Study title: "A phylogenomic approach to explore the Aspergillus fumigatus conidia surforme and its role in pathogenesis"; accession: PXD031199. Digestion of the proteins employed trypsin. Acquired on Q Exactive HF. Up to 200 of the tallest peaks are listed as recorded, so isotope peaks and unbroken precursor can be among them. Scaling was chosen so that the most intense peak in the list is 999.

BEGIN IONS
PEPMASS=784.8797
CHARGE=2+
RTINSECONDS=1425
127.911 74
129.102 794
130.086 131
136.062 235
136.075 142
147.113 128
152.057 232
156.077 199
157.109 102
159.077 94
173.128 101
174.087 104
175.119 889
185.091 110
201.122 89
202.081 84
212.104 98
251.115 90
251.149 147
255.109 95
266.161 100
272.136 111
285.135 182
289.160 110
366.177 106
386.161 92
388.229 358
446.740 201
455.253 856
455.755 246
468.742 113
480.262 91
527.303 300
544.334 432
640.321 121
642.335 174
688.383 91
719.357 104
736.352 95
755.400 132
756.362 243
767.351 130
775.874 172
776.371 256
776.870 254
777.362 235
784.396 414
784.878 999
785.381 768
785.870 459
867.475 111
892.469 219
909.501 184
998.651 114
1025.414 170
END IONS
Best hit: GTNSANDHLDRVNR (near certain, 99%)
Mods: none
Calculated monoisotopic mass: 1567.7451 Da
Bond coverage: 7 of 13
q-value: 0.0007
Observed mass: 1567.745 Da
Cleavage: one end was not made by the enzyme
Order not fixed by the main ion series: N3-D7, H8-D10
Interpreted peaks: 175.119 is y1 +R; 289.160 is y2 +N; 388.229 is y3 +V; 544.334 is y4 +R; 909.501 is y7 +HLD; 455.253 is y7(2+); 756.362 is y13(2+); 159.077 is b2 +GT; 1025.414 is b10; 157.109 is y1-H2O; 272.136 is y2-NH3; 527.303 is y4-NH3; 642.335 is y5-NH3; 755.400 is y6-NH3; 892.469 is y7-NH3; 446.740 is y7-NH3(2+); 640.321 is y11-NH3(2+); 255.109 is b3-H2O; 775.874 is parent-H2O(2+); 776.371 is parent-NH3(2+); 784.878 is parent(2+); 174.087 is internal-NS-CO; 202.081 is internal-NS; 251.149 is internal-HL; 366.177 is internal-DHL; 455.755 is y7(2+) isotope; 776.870 is parent-NH3(2+) isotope; 785.381 is parent(2+) isotope